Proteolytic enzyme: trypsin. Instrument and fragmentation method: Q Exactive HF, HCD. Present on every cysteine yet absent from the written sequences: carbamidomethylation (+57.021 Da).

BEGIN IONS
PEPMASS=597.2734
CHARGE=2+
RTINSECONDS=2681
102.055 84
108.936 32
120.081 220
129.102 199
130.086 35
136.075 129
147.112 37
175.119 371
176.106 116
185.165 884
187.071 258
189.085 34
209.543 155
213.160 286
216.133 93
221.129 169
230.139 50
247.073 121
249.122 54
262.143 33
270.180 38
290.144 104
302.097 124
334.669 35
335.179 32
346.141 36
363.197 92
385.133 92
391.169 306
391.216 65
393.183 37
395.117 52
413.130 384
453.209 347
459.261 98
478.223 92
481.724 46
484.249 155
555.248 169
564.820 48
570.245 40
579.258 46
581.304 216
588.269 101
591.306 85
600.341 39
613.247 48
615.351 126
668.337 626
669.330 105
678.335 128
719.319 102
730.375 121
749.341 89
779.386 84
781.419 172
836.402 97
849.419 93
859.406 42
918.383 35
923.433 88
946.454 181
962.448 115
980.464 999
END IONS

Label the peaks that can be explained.
668.337 y5, 413.130 b4, 175.119 y1, 453.209 y3, 581.304 y4, 781.419 y6, 484.249 y8^2+, 136.075 immonium Y, 302.097 int(DGE), 290.144 y2, 588.269 p-H2O^2+, 385.133 a4, 102.055 immonium E, 391.216 y6^2+, 395.117 b4-H2O, 613.247 b6, 334.669 y5^2+

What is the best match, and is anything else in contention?
[Gln->pyro-Glu]-QDGEISKYDR
Assignment confidence: 99%
Runners-up: none

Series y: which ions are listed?
y1, y2, y3, y4, y5, y6 and y8.

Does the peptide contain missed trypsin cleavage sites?
1 missed: after K7.

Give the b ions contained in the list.
b4 and b6.

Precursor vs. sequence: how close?
The error is -3.2 ppm, given a calculated m/z of 597.2753.